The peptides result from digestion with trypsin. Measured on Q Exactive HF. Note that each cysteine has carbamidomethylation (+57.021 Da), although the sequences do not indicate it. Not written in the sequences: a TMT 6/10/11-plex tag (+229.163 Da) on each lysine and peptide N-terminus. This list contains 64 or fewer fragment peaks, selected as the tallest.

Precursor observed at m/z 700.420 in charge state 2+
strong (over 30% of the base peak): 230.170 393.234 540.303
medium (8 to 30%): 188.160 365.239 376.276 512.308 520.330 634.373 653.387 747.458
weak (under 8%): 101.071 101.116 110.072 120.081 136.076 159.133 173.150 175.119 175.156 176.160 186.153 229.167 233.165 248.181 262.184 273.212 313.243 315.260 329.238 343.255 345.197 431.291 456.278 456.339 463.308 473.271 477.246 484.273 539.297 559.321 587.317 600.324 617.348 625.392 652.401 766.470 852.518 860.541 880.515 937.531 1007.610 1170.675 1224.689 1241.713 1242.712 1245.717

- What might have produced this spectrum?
  YFILNGSK
Estimated probability: 0.90

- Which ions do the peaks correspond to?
  376.276 y1 +K, 463.308 y2 +S, 520.330 y3 +G, 634.373 y4 +N, 747.458 y5 +L, 860.541 y6 +I, 1007.610 y7 +F, 393.234 b1 +Y, 540.303 b2 +F, 653.387 b3 +I, 766.470 b4 +L, 880.515 b5 +N, 937.531 b6 +G, 617.348 y4-NH3, 365.239 a1, 512.308 a2, 625.392 a3, 852.518 a5, 120.081 Imm-F, 136.076 Imm-Y, 230.170 intact tag

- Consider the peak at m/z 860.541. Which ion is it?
  m/z 860.541 is labelled y6, which refers to the last 6 residues (ILNGSK), charge 1+.

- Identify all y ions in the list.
  y1, y2, y3, y4, y5, y6 and y7.

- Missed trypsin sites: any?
  No.